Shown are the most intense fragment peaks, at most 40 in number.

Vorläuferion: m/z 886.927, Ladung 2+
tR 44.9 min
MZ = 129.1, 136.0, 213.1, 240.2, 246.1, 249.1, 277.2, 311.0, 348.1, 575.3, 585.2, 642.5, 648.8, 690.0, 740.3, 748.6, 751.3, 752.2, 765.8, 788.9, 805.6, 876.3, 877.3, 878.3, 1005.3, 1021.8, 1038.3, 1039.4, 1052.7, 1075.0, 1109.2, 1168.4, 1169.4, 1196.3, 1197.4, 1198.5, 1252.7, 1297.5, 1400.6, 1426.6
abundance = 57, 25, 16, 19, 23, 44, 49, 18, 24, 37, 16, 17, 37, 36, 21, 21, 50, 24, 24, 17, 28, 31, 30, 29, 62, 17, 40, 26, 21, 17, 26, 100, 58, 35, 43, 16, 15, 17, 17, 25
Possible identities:
* YLAEKYEWDVTEAR (99%)
Calculated mass: 1771.8417 Da
Explained intensity: 53%
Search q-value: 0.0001
Species: Xenopus laevis
Precursor neutral mass: 1771.839 Da
Residues the ladder does not order: T11-E12, A13-R14
Annotated peaks:
246.1: y2
249.1: a2
277.2: b2
348.1: b3
575.3: y5
585.2: y9++
648.8: y10++
690.0: y6
740.3: a6
751.3: b6-NH3
752.2: b6-NH3 M+1
805.6: y13++
876.3: y7
1005.3: y8
1168.4: y9
1169.4: y9 M+1
1297.5: b10

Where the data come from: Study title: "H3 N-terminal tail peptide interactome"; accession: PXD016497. organism=Xenopus laevis. Streptavidin beads carrying biotinylated H3.3 tail peptides incubated with interphase or mitotic egg extracts, washed, on-bead trypsin/LysC digestion, C18 StageTip desalting; RSLCnano nanoLC coupled to an Orbitrap Fusion Tribrid; Sequest HF search (Proteome Discoverer). Recorded for this sample: material: egg extract; extract: biotinylated H3.3 N-terminal tail peptide pull-down, streptavidin beads. Protein cleavage by trypsin. Fragmentation used: HCD. Fragment m/z values are accurate only to about 0.5.